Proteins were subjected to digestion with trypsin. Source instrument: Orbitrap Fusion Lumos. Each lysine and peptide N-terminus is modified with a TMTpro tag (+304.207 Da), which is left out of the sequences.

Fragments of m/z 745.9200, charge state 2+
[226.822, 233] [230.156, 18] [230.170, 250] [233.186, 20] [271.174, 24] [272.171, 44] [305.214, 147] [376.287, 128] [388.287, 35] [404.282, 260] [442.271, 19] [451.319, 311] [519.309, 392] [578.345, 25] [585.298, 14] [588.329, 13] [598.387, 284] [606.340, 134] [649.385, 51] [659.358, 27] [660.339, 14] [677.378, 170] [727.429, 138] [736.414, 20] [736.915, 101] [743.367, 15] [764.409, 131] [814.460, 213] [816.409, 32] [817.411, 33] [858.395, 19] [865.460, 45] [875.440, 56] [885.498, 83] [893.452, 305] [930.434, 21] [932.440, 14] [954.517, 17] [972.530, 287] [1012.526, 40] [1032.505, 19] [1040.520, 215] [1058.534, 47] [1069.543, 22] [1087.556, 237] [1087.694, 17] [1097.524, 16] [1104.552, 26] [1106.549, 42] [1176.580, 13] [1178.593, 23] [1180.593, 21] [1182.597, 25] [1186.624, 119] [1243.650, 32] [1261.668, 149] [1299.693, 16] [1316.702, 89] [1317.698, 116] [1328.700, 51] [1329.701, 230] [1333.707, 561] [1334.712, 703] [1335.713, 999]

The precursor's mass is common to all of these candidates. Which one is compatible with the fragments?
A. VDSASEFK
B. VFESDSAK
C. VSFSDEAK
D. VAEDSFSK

Candidate A. The counts of b and y ions that match are 14 for A, 4 for B, 4 for C and 4 for D.

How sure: 0.99
Matched peaks:
tag ion: 305.214
a1: 376.287
b1: 404.282
y1: 451.319
b2: 519.309
a3: 578.345
b3-H2O: 588.329
y2: 598.387
b3: 606.340
a4: 649.385
b4: 677.378
y3: 727.429
a5: 736.414
precursor-H2O++: 736.915
b5: 764.409
y4: 814.460
a6: 865.460
b6-H2O: 875.440
y5: 885.498
b6: 893.452
y6-H2O: 954.517
y6: 972.530
a7: 1012.526
b7: 1040.520
y7-H2O: 1069.543
y7: 1087.556